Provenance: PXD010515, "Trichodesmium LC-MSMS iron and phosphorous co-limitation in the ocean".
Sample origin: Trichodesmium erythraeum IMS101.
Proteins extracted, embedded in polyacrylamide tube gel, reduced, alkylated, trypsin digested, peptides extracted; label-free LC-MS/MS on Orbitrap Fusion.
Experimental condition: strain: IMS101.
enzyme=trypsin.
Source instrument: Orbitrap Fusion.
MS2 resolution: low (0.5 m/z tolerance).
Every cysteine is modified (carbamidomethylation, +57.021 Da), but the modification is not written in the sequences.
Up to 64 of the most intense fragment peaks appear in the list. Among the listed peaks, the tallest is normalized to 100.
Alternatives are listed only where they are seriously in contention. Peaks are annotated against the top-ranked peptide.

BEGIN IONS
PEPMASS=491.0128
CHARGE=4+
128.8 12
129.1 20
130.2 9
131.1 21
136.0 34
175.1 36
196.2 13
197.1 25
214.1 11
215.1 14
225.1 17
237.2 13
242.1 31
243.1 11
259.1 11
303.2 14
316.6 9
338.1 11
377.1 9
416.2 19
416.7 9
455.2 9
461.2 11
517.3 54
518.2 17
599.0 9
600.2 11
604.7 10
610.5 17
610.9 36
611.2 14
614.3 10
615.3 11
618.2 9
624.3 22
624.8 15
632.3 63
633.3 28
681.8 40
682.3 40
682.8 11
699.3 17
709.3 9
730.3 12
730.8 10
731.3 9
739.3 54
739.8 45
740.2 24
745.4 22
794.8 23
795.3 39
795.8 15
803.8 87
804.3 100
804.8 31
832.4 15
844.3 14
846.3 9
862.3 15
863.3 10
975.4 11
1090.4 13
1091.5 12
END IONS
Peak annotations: 175.1 = y1 +R | 303.2 = y2 +K | 416.2 = y3 +I | 517.3 = y4 +T | 259.1 = y4++ | 632.3 = y5 +D | 316.6 = y5++ | 745.4 = y6 +L | 832.4 = y7 +S | 624.3 = y11++ | 681.8 = y12++ +D | 739.3 = y13++ +D | 804.3 = y14++ +E | 242.1 = b2 +IQ | 614.3 = y5-H2O | 225.1 = b2-NH3 | 338.1 = b3-NH3 | 214.1 = a2 | 416.7 = y7++ or y11+++ | 615.3 = y5-NH3 or y11-H2O++ | 518.2 = y4 isotope | 633.3 = y5 isotope
Candidate: IQIEDDRTGTSLDTIKR 0.99
Mods: none; Monoisotopic mass: 1960.0225 Da; Error: -0.2 ppm; Explained intensity: 44%; Order not shown by the fragments: I1-Q2, R7-T10